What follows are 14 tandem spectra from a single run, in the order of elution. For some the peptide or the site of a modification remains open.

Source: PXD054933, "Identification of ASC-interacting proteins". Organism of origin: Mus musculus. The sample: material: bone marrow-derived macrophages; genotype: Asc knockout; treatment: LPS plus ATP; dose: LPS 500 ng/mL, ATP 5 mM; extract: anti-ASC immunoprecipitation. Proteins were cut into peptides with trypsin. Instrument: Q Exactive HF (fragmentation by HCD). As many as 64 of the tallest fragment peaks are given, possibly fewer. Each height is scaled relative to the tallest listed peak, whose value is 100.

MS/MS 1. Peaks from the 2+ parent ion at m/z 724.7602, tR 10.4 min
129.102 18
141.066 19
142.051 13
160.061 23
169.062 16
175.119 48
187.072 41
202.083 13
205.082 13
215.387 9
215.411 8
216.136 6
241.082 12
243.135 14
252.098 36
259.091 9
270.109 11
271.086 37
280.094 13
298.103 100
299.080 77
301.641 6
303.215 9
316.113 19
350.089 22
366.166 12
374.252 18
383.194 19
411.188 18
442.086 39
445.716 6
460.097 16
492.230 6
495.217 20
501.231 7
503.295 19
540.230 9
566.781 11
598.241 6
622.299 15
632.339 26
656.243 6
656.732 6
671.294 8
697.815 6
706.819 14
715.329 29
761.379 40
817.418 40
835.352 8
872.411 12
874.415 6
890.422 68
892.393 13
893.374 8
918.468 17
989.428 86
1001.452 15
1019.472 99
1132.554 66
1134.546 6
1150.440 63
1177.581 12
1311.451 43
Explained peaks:
m/z 175.119: y1 +R
m/z 835.352: y7
m/z 989.428: y9 +PG
m/z 495.217: y9(2+)
m/z 1150.440: y10 +C[+58.0055]
m/z 1311.451: y11 +C[+58.0055]
m/z 299.080: b2 +HC[+58.0055]
m/z 460.097: b3 +C[+58.0055]
m/z 442.086: b3-H2O
m/z 271.086: a2
Interpretation: HC[+58.0055]C[+58.0055]PGGFHC[+58.0055]SAR 0.90
From protein: Progranulin (Grn, P28798); Protein positions: 553-564

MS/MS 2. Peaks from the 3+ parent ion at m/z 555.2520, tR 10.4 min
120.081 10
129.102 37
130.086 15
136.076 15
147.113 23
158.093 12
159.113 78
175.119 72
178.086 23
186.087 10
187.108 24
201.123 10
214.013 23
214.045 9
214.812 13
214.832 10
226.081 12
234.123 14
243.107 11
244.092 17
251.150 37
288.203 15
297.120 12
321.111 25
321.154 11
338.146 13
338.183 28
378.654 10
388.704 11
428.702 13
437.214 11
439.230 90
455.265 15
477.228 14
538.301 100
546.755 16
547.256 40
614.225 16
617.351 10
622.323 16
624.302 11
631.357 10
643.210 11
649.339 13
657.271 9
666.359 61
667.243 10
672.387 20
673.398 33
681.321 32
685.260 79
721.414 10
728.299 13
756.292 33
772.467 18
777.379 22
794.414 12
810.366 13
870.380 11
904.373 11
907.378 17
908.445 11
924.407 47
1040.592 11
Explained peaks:
m/z 175.119: y1 +R
m/z 439.230: y3 +TY
m/z 538.301: y4 +V
m/z 666.359: y5 +Q
m/z 794.414: y6 +Q
m/z 251.150: b2 +IH
m/z 338.183: b3 +S
m/z 614.225: b5 +DC[+58.0055]
m/z 685.260: b6 +A
m/z 756.292: b7 +A
m/z 378.654: b7(2+)
m/z 158.093: y1-NH3
m/z 321.154: y2-NH3
m/z 649.339: y5-NH3
m/z 777.379: y6-NH3
m/z 388.704: y6-H2O(2+)
m/z 667.243: b6-H2O
m/z 657.271: a6
m/z 728.299: a7
m/z 186.087: internal AN
m/z 201.123: internal VT
m/z 243.107: internal NQ
m/z 136.076: Y immonium
Interpretation: IHSDC[+58.0055]AANQQVTYR 0.90
From protein: Desmoglein-1 (DSG1, Q02413); Protein positions: 73-86

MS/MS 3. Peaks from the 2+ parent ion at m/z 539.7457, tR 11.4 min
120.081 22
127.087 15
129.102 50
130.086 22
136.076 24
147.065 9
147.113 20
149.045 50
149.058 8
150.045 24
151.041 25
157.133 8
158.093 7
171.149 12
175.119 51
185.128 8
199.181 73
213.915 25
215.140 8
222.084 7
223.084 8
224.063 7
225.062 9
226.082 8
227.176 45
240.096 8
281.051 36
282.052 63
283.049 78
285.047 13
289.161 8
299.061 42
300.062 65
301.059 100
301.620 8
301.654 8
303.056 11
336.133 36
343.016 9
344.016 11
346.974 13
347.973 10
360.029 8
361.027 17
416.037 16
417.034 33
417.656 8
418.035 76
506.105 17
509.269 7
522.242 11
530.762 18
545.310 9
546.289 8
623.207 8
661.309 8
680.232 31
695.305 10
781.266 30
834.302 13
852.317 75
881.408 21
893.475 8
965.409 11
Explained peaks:
m/z 175.119: y1 +R
m/z 336.133: y2 +C[+58.0055]
m/z 623.207: y5 +GDD
m/z 680.232: y6 +G
m/z 852.317: y8 +AT
m/z 965.409: y9 +L
m/z 227.176: b2 +LL
m/z 158.093: y1-NH3
m/z 834.302: y8-H2O
m/z 417.656: y8-H2O(2+)
m/z 199.181: a2
Interpretation: LLATGGDDC[+58.0055]R 0.90
From protein: Katanin p80 WD40 repeat-containing subunit B1 (Katnb1, Q8BG40); Protein positions: 35-44

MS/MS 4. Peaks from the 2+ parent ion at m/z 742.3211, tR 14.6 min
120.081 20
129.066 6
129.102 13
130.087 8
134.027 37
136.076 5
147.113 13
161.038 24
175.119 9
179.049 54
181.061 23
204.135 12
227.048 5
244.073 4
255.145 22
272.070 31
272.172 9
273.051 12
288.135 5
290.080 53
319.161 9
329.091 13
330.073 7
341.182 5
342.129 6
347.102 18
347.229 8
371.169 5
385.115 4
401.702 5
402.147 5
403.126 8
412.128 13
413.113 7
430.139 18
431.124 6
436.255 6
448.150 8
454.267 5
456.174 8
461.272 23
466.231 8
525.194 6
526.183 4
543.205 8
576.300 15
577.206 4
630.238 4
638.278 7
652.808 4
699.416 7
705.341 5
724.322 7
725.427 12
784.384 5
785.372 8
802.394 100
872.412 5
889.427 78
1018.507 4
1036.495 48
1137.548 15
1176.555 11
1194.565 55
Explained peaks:
m/z 147.113: y1 +K
m/z 347.229: y3 +SI
m/z 461.272: y4 +N
m/z 576.300: y5 +D
m/z 705.341: y6 +E
m/z 802.394: y7 +P
m/z 401.702: y7(2+)
m/z 889.427: y8 +S
m/z 1036.495: y9 +F
m/z 1137.548: y10 +T
m/z 1194.565: y11 +G
m/z 290.080: b2 +C[+58.0055]Q
m/z 347.102: b3 +G
m/z 448.150: b4 +T
m/z 129.102: y1-H2O
m/z 130.087: y1-NH3
m/z 784.384: y7-H2O
m/z 785.372: y7-NH3
m/z 1176.555: y11-H2O
m/z 652.808: y12-H2O(2+)
m/z 272.070: b2-H2O
m/z 273.051: b2-NH3
m/z 329.091: b3-H2O
m/z 330.073: b3-NH3
m/z 430.139: b4-H2O
m/z 431.124: b4-NH3
m/z 577.206: b5-H2O
m/z 134.027: a1
m/z 342.129: internal PED
m/z 456.174: internal PEDN
m/z 543.205: internal PEDNS
m/z 120.081: F immonium
Interpretation: C[+58.0055]QGTFSPEDNSIK 0.90
From protein: Low affinity immunoglobulin gamma Fc region receptor III-A (Fcgr4, A0A0B4J1G0); Protein positions: 46-58

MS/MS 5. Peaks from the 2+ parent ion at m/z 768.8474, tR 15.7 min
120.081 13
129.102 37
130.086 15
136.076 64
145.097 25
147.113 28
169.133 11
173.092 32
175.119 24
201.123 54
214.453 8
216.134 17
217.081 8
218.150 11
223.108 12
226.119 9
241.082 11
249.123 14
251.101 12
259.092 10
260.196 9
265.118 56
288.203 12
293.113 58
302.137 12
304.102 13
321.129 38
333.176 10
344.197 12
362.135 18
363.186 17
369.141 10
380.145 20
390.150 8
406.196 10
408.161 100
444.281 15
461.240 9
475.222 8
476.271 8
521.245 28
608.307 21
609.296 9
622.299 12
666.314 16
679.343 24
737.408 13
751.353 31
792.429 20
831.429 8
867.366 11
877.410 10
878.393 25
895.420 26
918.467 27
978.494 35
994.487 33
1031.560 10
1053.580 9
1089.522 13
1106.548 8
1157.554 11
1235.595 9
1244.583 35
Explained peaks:
m/z 147.113: y1 +K
m/z 260.196: y2 +L
m/z 609.296: y5 +C[+58.0055]TS
m/z 666.314: y6 +G
m/z 895.420: y8 +QT
m/z 994.487: y9 +V
m/z 1157.554: y10 +Y
m/z 1244.583: y11 +S
m/z 293.113: b2 +YE
m/z 380.145: b3 +S
m/z 129.102: y1-H2O
m/z 130.086: y1-NH3
m/z 877.410: y8-H2O
m/z 878.393: y8-NH3
m/z 362.135: b3-H2O
m/z 265.118: a2
m/z 136.076: Y immonium
Interpretation: YESYVQTGC[+58.0055]TSLK 0.90
From protein: Katanin p80 WD40 repeat-containing subunit B1 (Katnb1, Q8BG40); Protein positions: 574-586
Probably co-isolated: TAEEQGELAFQDAK (2+, m/z 768.87): b2 173.092, y2 218.150, b3 302.137, y3 333.176, y5 608.307, y6 679.343, y7 792.429, y9 978.494, y10 1106.548, y11 1235.595

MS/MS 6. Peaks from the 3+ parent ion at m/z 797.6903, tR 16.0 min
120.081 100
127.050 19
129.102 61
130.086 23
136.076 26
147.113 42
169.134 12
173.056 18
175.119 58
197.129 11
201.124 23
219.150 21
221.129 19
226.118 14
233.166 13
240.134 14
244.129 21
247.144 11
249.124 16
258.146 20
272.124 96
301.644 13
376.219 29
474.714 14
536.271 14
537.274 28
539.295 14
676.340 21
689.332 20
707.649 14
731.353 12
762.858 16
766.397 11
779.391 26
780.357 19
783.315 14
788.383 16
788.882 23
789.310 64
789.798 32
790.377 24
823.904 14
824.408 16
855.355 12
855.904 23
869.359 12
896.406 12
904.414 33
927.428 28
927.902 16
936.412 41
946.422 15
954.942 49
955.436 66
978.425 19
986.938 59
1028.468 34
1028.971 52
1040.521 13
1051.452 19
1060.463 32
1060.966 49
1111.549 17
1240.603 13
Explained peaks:
m/z 147.113: y1 +K
m/z 376.219: y3 +TQ
m/z 676.340: y5 +HY
m/z 790.377: y6 +N
m/z 927.428: y7 +H
m/z 1040.521: y8 +L
m/z 1111.549: y9 +A
m/z 1240.603: y10 +E
m/z 689.332: y11(2+) +H
m/z 762.858: y12(2+) +M[+15.9949]
m/z 855.904: y14(2+) +SV
m/z 936.412: y15(2+) +C[+58.0055]
m/z 986.938: y16(2+) +T
m/z 1060.463: y17(2+) +F
m/z 173.056: b2 +GD
m/z 272.124: b3 +V
m/z 129.102: y1-H2O
m/z 130.086: y1-NH3
m/z 258.146: y2-NH3
m/z 823.904: y14-CH4SO(2+)
m/z 904.414: y15-CH4SO(2+)
m/z 927.902: y15-NH3(2+)
m/z 978.425: y16-NH3(2+)
m/z 1028.468: y17-CH4SO(2+)
m/z 1051.452: y17-H2O(2+)
m/z 244.129: a3
m/z 219.150: internal VF-CO
m/z 221.129: internal FT-CO
m/z 247.144: internal VF
m/z 249.124: internal FT
m/z 120.081: F immonium
m/z 136.076: Y immonium
m/z 824.408: y14-CH4SO(2+) 13C
m/z 1028.971: y17-CH4SO(2+) 13C
m/z 1060.966: y17(2+) 13C
Interpretation: GDVFTC[+58.0055]SVM[+15.9949]HEALHNHYTQK 0.90

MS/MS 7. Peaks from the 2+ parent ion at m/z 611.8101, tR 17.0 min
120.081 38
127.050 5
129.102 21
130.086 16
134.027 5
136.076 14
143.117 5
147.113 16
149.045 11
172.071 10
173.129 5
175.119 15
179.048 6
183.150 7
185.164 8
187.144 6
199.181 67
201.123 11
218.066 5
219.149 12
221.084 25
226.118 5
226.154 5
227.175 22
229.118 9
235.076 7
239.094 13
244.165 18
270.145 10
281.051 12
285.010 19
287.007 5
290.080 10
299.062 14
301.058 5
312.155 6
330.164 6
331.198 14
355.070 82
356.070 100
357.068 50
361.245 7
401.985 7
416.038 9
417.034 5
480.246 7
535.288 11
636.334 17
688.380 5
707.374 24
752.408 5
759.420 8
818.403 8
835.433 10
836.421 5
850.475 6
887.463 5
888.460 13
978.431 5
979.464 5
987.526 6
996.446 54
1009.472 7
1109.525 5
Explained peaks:
m/z 147.113: y1 +K
m/z 244.165: y2 +P
m/z 331.198: y3 +S
m/z 535.288: y5 +GF
m/z 636.334: y6 +T
m/z 707.374: y7 +A
m/z 835.433: y8 +Q
m/z 996.446: y9 +C[+58.0055]
m/z 1109.525: y10 +I
m/z 227.175: b2 +LI
m/z 979.464: b9
m/z 129.102: y1-H2O
m/z 130.086: y1-NH3
m/z 226.154: y2-H2O
m/z 818.403: y8-NH3
m/z 978.431: y9-H2O
m/z 199.181: a2
m/z 120.081: F immonium
Interpretation: LIC[+58.0055]QATGFSPK 0.90

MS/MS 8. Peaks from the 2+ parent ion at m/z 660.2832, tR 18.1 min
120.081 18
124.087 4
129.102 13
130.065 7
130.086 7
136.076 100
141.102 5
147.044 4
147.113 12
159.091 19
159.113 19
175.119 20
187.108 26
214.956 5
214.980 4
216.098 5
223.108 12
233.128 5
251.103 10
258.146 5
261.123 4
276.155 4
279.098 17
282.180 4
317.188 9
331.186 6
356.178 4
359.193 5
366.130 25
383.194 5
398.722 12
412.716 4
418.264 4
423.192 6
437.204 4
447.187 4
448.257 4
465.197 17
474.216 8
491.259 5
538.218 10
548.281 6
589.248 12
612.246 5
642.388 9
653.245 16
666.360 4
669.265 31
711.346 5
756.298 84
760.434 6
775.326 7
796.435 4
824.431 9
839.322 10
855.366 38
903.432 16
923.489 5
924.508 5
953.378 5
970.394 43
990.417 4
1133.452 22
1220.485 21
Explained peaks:
m/z 175.119: y1 +R
m/z 612.246: y4 +FC[+58.0055]E
m/z 669.265: y5 +G
m/z 756.298: y6 +S
m/z 855.366: y7 +V
m/z 970.394: y8 +D
m/z 1133.452: y9 +Y
m/z 1220.485: y10 +S
m/z 187.108: b2 +VS
m/z 465.197: b4 +YD
m/z 447.187: b4-H2O
m/z 159.113: a2
m/z 437.204: a4
m/z 223.108: internal SY-CO
m/z 251.103: internal SY
m/z 279.098: internal YD
m/z 366.130: internal SYD
m/z 120.081: F immonium
m/z 136.076: Y immonium
Interpretation: VSYDVSGFC[+58.0055]ER 0.90
From protein: Unconventional myosin-If (Myo1f, P70248); Protein positions: 509-519
Probably co-isolated: YPIEHGIITNWDDM[Oxidation]EK (3+, m/z 659.64): y1 147.113, b2 261.123, y2 276.155, y3 423.192, y4 538.218, y5 653.245, y6 839.322

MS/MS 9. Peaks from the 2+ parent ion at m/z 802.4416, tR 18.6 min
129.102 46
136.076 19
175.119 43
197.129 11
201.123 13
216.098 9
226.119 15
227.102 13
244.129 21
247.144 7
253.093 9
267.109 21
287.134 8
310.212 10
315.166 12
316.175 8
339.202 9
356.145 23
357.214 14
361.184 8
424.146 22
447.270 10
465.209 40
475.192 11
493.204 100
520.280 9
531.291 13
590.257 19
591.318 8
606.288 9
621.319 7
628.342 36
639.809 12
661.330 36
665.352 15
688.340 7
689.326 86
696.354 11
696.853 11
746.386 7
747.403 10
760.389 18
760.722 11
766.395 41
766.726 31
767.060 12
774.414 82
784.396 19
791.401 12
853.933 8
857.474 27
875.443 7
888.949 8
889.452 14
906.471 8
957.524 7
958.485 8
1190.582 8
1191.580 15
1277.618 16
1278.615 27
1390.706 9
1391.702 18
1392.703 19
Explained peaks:
m/z 857.474: y8
m/z 747.403: b6
m/z 957.524: b8 +PL
m/z 129.102: y1-H2O
m/z 315.166: y3-NH3
m/z 591.318: y11-NH3(2+)
m/z 628.342: b11-NH3(2+)
m/z 136.076: Y immonium
Interpretation: KYNLEVPLVSEQGK 0.60; alternatively PAFESRLRGQSVTR 0.10; alternatively none of these 0.30
Another sequence also explains some of the peaks.

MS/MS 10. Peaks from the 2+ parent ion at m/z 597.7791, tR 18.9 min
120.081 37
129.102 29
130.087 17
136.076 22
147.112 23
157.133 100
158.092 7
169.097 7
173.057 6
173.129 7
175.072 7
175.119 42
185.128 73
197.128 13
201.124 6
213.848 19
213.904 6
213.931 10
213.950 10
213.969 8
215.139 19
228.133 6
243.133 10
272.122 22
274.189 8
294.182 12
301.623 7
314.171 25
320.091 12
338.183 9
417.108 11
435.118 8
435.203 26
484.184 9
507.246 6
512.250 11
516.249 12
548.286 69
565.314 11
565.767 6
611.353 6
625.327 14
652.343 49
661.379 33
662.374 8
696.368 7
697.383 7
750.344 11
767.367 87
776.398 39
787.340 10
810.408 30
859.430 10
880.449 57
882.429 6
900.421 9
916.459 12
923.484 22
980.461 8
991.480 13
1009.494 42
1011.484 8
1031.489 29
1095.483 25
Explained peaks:
m/z 175.119: y1 +R
m/z 274.189: y2 +V
m/z 435.203: y3 +C[+58.0055]
m/z 548.286: y4 +L
m/z 661.379: y5 +I
m/z 776.398: y6 +D
m/z 980.461: y8 +GM[+15.9949]
m/z 1095.483: y9 +D
m/z 272.122: b3 +VDG
m/z 158.092: y1-NH3
m/z 859.430: y7-CH4SO
m/z 916.459: y8-CH4SO
m/z 1031.489: y9-CH4SO
m/z 320.091: internal DGM[+15.9949]
m/z 435.118: internal DGM[+15.9949]D
Interpretation: VDGM[+15.9949]DILC[+58.0055]VR 0.90
From protein: Pyruvate dehydrogenase E1 component subunit alpha, somatic form, mitochondrial (Pdha1, P35486); Protein positions: 254-263

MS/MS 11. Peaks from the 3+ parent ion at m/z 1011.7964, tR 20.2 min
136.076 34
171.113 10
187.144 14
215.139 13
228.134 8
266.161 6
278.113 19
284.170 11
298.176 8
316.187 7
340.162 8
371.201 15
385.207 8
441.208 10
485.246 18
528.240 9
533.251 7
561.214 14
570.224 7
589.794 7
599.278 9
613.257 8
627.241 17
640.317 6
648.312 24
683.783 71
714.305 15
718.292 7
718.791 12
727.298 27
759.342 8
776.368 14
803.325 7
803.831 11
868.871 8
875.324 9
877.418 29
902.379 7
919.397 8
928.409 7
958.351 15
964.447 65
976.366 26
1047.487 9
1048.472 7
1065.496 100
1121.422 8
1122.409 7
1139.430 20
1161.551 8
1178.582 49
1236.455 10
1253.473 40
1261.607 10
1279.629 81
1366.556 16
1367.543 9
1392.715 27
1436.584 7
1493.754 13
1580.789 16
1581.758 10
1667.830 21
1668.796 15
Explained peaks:
m/z 284.170: y2 +HK
m/z 371.201: y3 +S
m/z 485.246: y4 +N
m/z 648.312: y5 +Y
m/z 776.368: y6 +Q
m/z 877.418: y7 +T
m/z 964.447: y8 +S
m/z 1065.496: y9 +T
m/z 533.251: y9(2+)
m/z 1178.582: y10 +L
m/z 589.794: y10(2+)
m/z 1279.629: y11 +T
m/z 640.317: y11(2+)
m/z 1392.715: y12 +L
m/z 1493.754: y13 +T
m/z 1580.789: y14 +S
m/z 1667.830: y15 +S
m/z 441.208: b4
m/z 528.240: b5 +S
m/z 599.278: b6 +A
m/z 714.305: b7 +D
m/z 875.324: b8 +C[+58.0055]
m/z 976.366: b9 +T
m/z 1139.430: b10 +Y
m/z 1253.473: b11 +N
m/z 1366.556: b12 +L
m/z 266.161: y2-H2O
m/z 759.342: y6-NH3
m/z 1047.487: y9-H2O
m/z 1048.472: y9-NH3
m/z 1161.551: y10-NH3
m/z 1261.607: y11-H2O
m/z 958.351: b9-H2O
m/z 1121.422: b10-H2O
m/z 1122.409: b10-NH3
m/z 1236.455: b11-NH3
m/z 171.113: a2
m/z 187.144: internal TL-CO
m/z 215.139: internal TL
m/z 228.134: internal NL
m/z 278.113: internal YN
m/z 298.176: internal TLT-H2O
m/z 316.187: internal TLT
m/z 340.162: internal PQN
m/z 613.257: internal PQNSAD
m/z 136.076: Y immonium
Interpretation: TPQNSADC[+58.0055]TYNLSSTLTLTSTQYNSHK 0.50; alternatively PTQNSADC[+58.0055]TYNLSSTLTLTSTQYNSHK 0.40
Two adjacent residues could be the other way round.

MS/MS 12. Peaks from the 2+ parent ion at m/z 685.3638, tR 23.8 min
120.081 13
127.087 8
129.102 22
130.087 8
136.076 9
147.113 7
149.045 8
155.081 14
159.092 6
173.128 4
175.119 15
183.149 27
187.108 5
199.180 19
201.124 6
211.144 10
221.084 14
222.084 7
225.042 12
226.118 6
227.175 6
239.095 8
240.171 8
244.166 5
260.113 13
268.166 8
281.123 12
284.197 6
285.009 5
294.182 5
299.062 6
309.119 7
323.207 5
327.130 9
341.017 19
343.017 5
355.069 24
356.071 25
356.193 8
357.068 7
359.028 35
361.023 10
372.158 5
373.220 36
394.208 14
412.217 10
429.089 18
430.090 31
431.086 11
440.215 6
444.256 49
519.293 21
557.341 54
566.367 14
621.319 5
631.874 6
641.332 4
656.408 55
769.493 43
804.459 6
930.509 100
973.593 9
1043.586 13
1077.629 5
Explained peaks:
m/z 175.119: y1 +R
m/z 373.220: y3 +PT
m/z 444.256: y4 +A
m/z 557.341: y5 +L
m/z 656.408: y6 +V
m/z 769.493: y7 +L
m/z 930.509: y8 +C[+58.0055]
m/z 1043.586: y9 +I
m/z 327.130: b4
m/z 440.215: b5 +I
m/z 356.193: y3-NH3
m/z 309.119: b4-H2O
m/z 412.217: a5
m/z 127.087: internal GP-CO
m/z 155.081: internal GP
m/z 183.149: internal PI-CO
m/z 211.144: internal PI
m/z 268.166: internal GPI
m/z 284.197: internal VLA
m/z 372.158: internal PIC[+58.0055]
Interpretation: GDGPIC[+58.0055]LVLAPTR 0.90

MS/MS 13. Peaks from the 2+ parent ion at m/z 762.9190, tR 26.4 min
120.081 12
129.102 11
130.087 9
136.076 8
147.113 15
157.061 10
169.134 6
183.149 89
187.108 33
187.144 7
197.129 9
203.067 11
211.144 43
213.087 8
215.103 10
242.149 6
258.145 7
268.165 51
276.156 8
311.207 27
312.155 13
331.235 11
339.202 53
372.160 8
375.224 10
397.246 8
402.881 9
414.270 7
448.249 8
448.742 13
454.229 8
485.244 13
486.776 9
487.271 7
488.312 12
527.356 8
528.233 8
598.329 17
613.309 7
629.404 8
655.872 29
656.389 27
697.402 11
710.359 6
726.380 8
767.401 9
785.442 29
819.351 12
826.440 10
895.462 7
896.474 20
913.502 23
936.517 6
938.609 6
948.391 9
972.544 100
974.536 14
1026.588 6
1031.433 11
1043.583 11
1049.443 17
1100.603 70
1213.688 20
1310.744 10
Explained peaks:
m/z 147.113: y1 +K
m/z 276.156: y2 +E
m/z 375.224: y3 +V
m/z 488.312: y4 +I
m/z 972.544: y8
m/z 486.776: y8(2+)
m/z 1043.583: y9 +A
m/z 1100.603: y10 +G
m/z 1213.688: y11 +L
m/z 1310.744: y12 +P
m/z 655.872: y12(2+)
m/z 215.103: b2 +DV
m/z 312.155: b3 +P
m/z 129.102: y1-H2O
m/z 130.087: y1-NH3
m/z 258.145: y2-H2O
m/z 187.108: a2
m/z 242.149: internal LGA
m/z 268.165: internal PLG
m/z 339.202: internal PLGA
m/z 372.160: internal PLC[+58.0055]
m/z 485.244: internal PLC[+58.0055]I
m/z 598.329: internal PLC[+58.0055]II
Interpretation: DVPLGAPLC[+58.0055]IIVEK 0.90
From protein: Dihydrolipoyllysine-residue acetyltransferase component of pyruvate dehydrogenase complex, mitochondrial (Dlat, Q8BMF4); Protein positions: 282-295

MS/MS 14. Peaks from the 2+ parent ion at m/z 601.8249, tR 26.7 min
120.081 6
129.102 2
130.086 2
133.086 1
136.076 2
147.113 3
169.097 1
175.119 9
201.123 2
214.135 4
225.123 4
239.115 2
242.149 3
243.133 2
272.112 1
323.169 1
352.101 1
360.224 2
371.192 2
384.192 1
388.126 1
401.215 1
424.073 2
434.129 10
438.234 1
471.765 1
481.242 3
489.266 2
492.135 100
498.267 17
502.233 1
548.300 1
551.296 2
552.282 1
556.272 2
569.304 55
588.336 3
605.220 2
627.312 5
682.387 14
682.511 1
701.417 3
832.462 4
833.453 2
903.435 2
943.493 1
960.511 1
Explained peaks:
m/z 147.113: y1 +K
m/z 360.224: y3 +NV
m/z 489.266: y4 +E
m/z 588.336: y5 +V
m/z 701.417: y6 +I
m/z 832.462: y7 +M
m/z 960.511: y8 +Q
m/z 243.133: b2 +[Acetyl]-SL
m/z 371.192: b3 +Q
m/z 502.233: b4 +M
m/z 129.102: y1-H2O
m/z 130.086: y1-NH3
m/z 943.493: y8-NH3
m/z 471.765: y8-H2O(2+)
m/z 225.123: b2-H2O
Interpretation: [Acetyl]-SLQMIVENVK 0.90
Modified residues: acetylation on the N-terminus; Mass error: -2.0 ppm; Share of listed intensity explained: 11%; From protein: Katanin p60 ATPase-containing subunit A1 (Katna1, Q9WV86); Protein positions: 2-11; Order not shown by the fragments: S1-L2, N8-V9